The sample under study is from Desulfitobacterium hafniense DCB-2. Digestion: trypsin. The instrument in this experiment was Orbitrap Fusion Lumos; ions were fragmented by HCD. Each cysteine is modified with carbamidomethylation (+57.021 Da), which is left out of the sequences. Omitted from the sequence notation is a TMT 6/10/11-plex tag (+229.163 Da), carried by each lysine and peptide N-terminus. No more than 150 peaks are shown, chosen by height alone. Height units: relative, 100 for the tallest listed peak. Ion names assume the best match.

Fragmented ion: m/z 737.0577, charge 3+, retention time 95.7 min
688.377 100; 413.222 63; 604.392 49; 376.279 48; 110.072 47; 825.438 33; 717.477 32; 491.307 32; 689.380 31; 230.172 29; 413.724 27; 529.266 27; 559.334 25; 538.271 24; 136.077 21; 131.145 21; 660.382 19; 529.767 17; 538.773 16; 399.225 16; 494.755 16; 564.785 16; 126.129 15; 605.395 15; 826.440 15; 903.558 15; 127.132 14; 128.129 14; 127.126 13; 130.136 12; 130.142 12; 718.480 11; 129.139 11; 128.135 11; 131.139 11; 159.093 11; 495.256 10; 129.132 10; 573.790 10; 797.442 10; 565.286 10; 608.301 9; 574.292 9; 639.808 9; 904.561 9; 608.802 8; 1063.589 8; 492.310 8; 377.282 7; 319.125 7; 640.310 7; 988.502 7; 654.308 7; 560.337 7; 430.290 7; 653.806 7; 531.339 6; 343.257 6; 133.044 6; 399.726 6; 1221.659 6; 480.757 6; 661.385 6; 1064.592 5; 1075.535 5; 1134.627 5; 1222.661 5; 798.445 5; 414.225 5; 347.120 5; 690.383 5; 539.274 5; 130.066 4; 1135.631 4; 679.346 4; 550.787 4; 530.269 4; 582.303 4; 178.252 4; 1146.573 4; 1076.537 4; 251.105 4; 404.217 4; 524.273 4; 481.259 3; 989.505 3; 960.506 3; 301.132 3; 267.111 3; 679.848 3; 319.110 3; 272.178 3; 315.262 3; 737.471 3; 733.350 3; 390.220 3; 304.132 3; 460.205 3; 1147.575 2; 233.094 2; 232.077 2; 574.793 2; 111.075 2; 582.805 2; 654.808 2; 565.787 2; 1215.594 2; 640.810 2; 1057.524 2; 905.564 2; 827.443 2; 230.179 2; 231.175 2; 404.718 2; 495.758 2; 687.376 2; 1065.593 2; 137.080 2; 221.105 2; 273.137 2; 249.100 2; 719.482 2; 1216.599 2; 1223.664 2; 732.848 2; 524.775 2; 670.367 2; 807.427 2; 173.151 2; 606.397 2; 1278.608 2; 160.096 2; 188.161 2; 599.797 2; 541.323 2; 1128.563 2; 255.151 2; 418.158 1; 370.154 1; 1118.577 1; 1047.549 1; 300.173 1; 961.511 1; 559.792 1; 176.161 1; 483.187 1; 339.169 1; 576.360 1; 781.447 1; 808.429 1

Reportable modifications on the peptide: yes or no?
No modifications to list.

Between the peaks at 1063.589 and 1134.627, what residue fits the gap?
The match is alanine (A): gap 71.038, residue mass 71.037.

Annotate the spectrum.
376.279 y1
491.307 y2
604.392 y3
717.477 y4
903.558 y5
1063.589 y6
1134.627 y7
1221.659 y8
343.257 b1
430.290 b2
559.334 b3
688.377 b4
825.438 b5
413.222 b5++
988.502 b6
494.755 b6++
1075.535 b7
538.271 b7++
1146.573 b8
573.790 b8++
653.806 b9++
541.323 b3-H2O
670.367 b4-H2O
807.427 b5-H2O
404.217 b5-H2O++
1057.524 b7-H2O
529.266 b7-H2O++
1128.563 b8-H2O
564.785 b8-H2O++
315.262 a1
531.339 a3
660.382 a4
797.442 a5
960.506 a6
1118.577 a8
232.077 int AC
233.094 int YS-H2O
249.100 int EH-H2O
251.105 int YS
267.111 int EH
272.178 int WL-CO
273.137 int HY-CO
300.173 int WL
301.132 int HY
319.110 int SAC
319.125 int CW-CO
347.120 int CW
418.158 int ACW
460.205 int CWL
483.187 int SEEH
110.072 H immonium
133.044 C(cam) immonium
136.077 Y immonium
159.093 W immonium
230.172 tag ion
126.129 tag reporter
127.126 tag reporter
127.132 tag reporter
128.129 tag reporter
128.135 tag reporter
129.132 tag reporter
129.139 tag reporter
130.136 tag reporter
130.142 tag reporter
131.139 tag reporter
131.145 tag reporter
111.075 H immonium M+1
137.080 Y immonium M+1
160.096 W immonium M+1
231.175 tag ion M+1
377.282 y1 M+1
404.718 b5-H2O++ M+1
413.724 b5++ M+1
414.225 b5++ M+2
492.310 y2 M+1
495.256 b6++ M+1
495.758 b6++ M+2
529.767 b7-H2O++ M+1
530.269 b7-H2O++ M+2
538.773 b7++ M+1
539.274 b7++ M+2
560.337 b3 M+1
565.286 b8-H2O++ M+1
565.787 b8-H2O++ M+2
574.292 b8++ M+1
574.793 b8++ M+2
605.395 y3 M+1
606.397 y3 M+2
654.308 b9++ M+1
654.808 b9++ M+2
661.385 a4 M+1
689.380 b4 M+1
690.383 b4 M+2
718.480 y4 M+1
719.482 y4 M+2
798.445 a5 M+1
808.429 b5-H2O M+1
826.440 b5 M+1
827.443 b5 M+2
904.561 y5 M+1
905.564 y5 M+2
961.511 a6 M+1
989.505 b6 M+1
1064.592 y6 M+1
1065.593 y6 M+2
1076.537 b7 M+1
1135.631 y7 M+1
1147.575 b8 M+1
1222.661 y8 M+1
1223.664 y8 M+2

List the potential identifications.
LSEEHYSACWLLDK 99%

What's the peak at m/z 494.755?
m/z 494.755, ion b6++, the first 6 residues (LSEEHY), charge 2+.

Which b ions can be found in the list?
b1, b2, b3, b4, b5, b6, b7, b8 and b9.

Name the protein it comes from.
Oligopeptide/dipeptide ABC transporter, ATPase subunit (Dhaf_3018, B8FZY0), residues 310 to 323.